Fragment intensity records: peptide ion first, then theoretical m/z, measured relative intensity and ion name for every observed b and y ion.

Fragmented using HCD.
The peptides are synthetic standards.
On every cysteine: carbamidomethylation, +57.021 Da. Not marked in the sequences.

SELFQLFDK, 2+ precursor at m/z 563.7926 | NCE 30
1039.5459;2(y8) 910.5033;73(y7) 797.4192;73(y6) 718.3770;1(b6) 650.3508;29(y5)
605.2930;1(b5) 522.2922;26(y4) 477.2344;2(b4) 455.7553;5(y7^2) 409.2082;25(y3)
399.2133;2(y6^2) 330.1660;21(b3) 325.6790;1(y5^2) 262.1397;15(y2) 217.0819;100(b2)
147.1128;7(y1)

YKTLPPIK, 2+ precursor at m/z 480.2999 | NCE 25
813.4869;7(b7) 796.5291;4(y7) 700.4028;1(b6) 668.4341;100(y6) 603.3501;1(b5)
567.3865;12(y5) 506.2973;7(b4) 454.3024;43(y4) 398.7682;18(y7^2) 393.2133;5(b3)
357.2496;3(y3) 350.7050;2(b6^2) 302.1787;1(b5^2) 292.1656;35(b2) 260.1969;1(y2)
147.1128;9(y1)

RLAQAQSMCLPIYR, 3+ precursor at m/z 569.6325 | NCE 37
1238.6021;1(y10) 1167.5649;1(y9) 1159.5710;1(b10) 1046.4869;5(b9) 1039.5063;15(y8)
952.4743;9(y7) 886.4564;9(b8) 821.4338;41(y6) 755.4158;22(b7) 668.3839;21(b6)
661.4032;23(y5) 548.3191;100(y4) 540.3253;26(b5) 523.7471;1(b9^2) 469.2881;41(b4)
451.2664;10(y3) 378.2116;6(b7^2) 341.2296;12(b3) 338.1823;12(y2) 334.6956;2(b6^2)
331.2052;1(y5^2) 274.6632;13(y4^2) 270.6663;6(b5^2) 270.1924;3(b2) 235.1477;8(b4^2)
175.1190;19(y1)

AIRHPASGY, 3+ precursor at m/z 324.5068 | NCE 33
646.3784;1(b6) 478.2885;100(b4) 395.7196;1(b8^2) 367.2088;4(b7^2) 341.2296;45(b3)
323.6928;8(b6^2) 288.1743;8(b5^2) 239.6479;11(b4^2) 239.1026;1(y2) 185.1284;2(b2)
182.0812;11(y1)

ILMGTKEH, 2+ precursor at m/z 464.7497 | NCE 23
815.4080;18(y7) 773.4226;3(b7) 702.3239;100(y6) 644.3800;1(b6) 571.2834;34(y5)
514.2620;4(y4) 415.2374;1(b4) 413.2143;3(y3) 408.2076;29(y7^2) 358.2159;1(b3)
351.6656;27(y6^2) 286.1454;1(y5^2) 285.1194;3(y2) 227.1754;45(b2) 156.0768;8(y1)

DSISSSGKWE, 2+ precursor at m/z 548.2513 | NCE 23
948.4421;6(b9) 893.4363;4(y8) 780.3522;100(y7) 762.3629;6(b8) 693.3203;33(y6)
606.2882;12(y5) 577.2464;1(b6) 519.2562;8(y4) 490.7378;1(y9^2) 490.2144;1(b5)
474.7247;1(b9^2) 462.2347;1(y3) 447.2218;14(y8^2) 403.1823;14(b4) 390.6798;1(y7^2)
347.1638;1(y6^2) 334.1397;5(y2) 316.1503;13(b3) 203.0663;8(b2) 148.0604;6(y1)

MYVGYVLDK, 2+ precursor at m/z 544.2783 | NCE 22
956.5088;22(y8) 941.4437;1(b8) 826.4167;1(b7) 793.4454;100(y7) 713.3327;1(b6)
694.3770;56(y6) 637.3555;5(y5) 614.2643;1(b5) 478.7580;4(y8^2) 474.2922;4(y4)
451.2010;2(b4) 397.2263;6(y7^2) 394.1795;20(b3) 375.2238;4(y3) 319.1814;1(y5^2)
295.1111;99(b2) 262.1397;4(y2) 147.1128;2(y1)

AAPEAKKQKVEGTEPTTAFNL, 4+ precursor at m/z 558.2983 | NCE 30
993.0206;8(b19^2) 919.4863;59(b18^2) 883.9678;24(b17^2) 833.4440;13(b16^2) 763.3985;28(y7)
734.3937;100(b14^2) 700.3638;9(b20^3) 669.8724;13(b13^2) 664.3530;26(y18^3) 590.8379;6(b11^2)
568.3090;5(b6) 555.9651;5(b16^3) 526.3166;5(b10^2) 522.2825;12(b15^3) 440.2140;5(b5)
393.2133;6(y3) 369.1768;7(b4) 246.1448;36(y2) 240.1343;9(b3) 143.0815;38(b2)
132.1019;81(y1)

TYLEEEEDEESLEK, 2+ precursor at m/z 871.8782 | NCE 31
1478.6381;26(y12) 1365.5540;39(y11) 1236.5114;43(y10) 1107.4688;33(y9) 978.4262;28(y8)
849.3836;20(y7) 765.3301;2(b6) 739.8227;1(y12^2) 734.3567;16(y6) 636.2875;4(b5)
605.3141;17(y5) 507.2449;8(b4) 476.2715;27(y4) 389.2395;9(y3) 378.2024;20(b3)
276.1554;11(y2) 265.1183;100(b2) 147.1128;8(y1)

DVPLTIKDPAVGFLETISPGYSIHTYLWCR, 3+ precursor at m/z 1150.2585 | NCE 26
1639.7686;55(y13) 1595.8679;9(b15) 1552.7366;100(y12) 1512.7681;15(y26^2) 1464.7733;10(b27^2)
1462.2441;15(y25^2) 1455.6838;12(y11) 1405.7021;34(y24^2) 1353.7413;17(b13) 1341.6547;23(y23^2)
1284.1412;37(y22^2) 1276.1758;9(b24^2) 1235.6149;21(y21^2) 1235.5990;21(y9) 1206.6729;9(b12)
1200.0963;6(y20^2) 1149.6514;20(b11) 1148.5670;13(y8) 1050.5830;12(b10) 1048.5171;14(y17^2)
1035.4829;30(y7) 949.0195;16(b18^2) 927.4538;15(y15^2) 898.4240;28(y6) 882.4931;35(b8)
876.9299;12(y14^2) 848.9614;19(b16^2) 820.3879;59(y13^2) 798.4376;18(b15^2) 797.3763;20(y5)
776.8719;91(y12^2) 733.9163;22(b14^2) 677.3743;31(b13^2) 639.3712;6(b6) 634.3130;18(y4)
618.3032;8(y9^2) 603.8401;11(b12^2) 526.2871;19(b5) 521.2289;16(y3) 518.2451;17(y7^2)
425.2395;7(b4) 335.1496;9(y2) 312.1554;16(b3) 215.1026;9(b2) 175.1190;13(y1)

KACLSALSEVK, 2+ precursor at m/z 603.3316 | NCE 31
1077.5609;99(y10) 1059.5503;38(b10) 1006.5237;94(y9) 960.4819;100(b9) 846.4931;39(y8)
831.4393;9(b8) 744.4073;22(b7) 733.4091;62(y7) 646.3770;30(y6) 631.3232;19(b6)
575.3399;22(y5) 473.2541;16(b4) 462.2558;34(y4) 375.2238;6(y3) 360.1700;5(b3)
246.1812;83(y2) 200.1394;24(b2) 147.1128;78(y1)